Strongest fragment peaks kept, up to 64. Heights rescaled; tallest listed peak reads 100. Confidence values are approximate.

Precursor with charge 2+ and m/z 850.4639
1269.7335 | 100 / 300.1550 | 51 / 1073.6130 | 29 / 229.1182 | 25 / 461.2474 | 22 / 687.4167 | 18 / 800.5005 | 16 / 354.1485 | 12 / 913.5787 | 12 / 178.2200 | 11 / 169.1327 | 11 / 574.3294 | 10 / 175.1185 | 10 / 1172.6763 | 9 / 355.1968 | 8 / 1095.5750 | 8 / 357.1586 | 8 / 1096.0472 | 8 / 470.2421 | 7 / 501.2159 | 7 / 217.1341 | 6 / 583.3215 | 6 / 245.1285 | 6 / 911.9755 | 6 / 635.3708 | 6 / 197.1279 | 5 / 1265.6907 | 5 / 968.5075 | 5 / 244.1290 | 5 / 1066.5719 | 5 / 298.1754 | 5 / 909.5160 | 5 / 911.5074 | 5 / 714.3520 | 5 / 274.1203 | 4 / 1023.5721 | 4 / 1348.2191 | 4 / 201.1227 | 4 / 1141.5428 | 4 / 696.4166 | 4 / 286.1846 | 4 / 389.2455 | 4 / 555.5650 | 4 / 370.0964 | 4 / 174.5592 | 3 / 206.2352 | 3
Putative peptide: LDAMPVC[Carbamidomethyl]LLLLGTQR (confidence 0.99)
Elemental formula: C74H130N20O21S2 | Theoretical neutral mass: 1698.9161 Da | Precursor error: -1.7 ppm | Cleavages seen: 11 of 14 | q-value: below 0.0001 | Species: Homo sapiens | Order not shown by the fragments: L1-D2, G12-Q14
Annotated peaks: [(169.1327, "PV-CO internal"), (175.1185, "y1"), (197.1279, "PV internal"), (201.1227, "a2"), (229.1182, "b2"), (274.1203, "C[Carbamidomethyl]L internal"), (300.1550, "b3"), (357.1586, "PVC[Carbamidomethyl] internal"), (461.2474, "y4"), (470.2421, "PVC[Carbamidomethyl]L internal"), (574.3294, "y5"), (635.3708, "y11++"), (687.4167, "y6"), (800.5005, "y7"), (913.5787, "y8"), (1073.6130, "y9"), (1172.6763, "y10"), (1269.7335, "y11")]

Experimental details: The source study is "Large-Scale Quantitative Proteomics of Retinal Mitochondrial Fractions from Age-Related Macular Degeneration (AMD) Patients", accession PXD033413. Sample: Homo sapiens. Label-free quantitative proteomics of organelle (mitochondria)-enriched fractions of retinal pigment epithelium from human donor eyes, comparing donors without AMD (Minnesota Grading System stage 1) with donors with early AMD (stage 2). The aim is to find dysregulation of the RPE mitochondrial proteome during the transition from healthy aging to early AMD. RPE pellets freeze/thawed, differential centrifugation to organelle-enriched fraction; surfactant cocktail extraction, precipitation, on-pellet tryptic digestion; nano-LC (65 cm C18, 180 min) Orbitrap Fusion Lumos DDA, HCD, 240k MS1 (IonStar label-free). Recorded for this sample: material: retinal pigment epithelium, organelle-enriched fraction; clinical group: early AMD (Minnesota Grading System stage 2). Protease: trypsin. The peptides were measured on Orbitrap Fusion Lumos.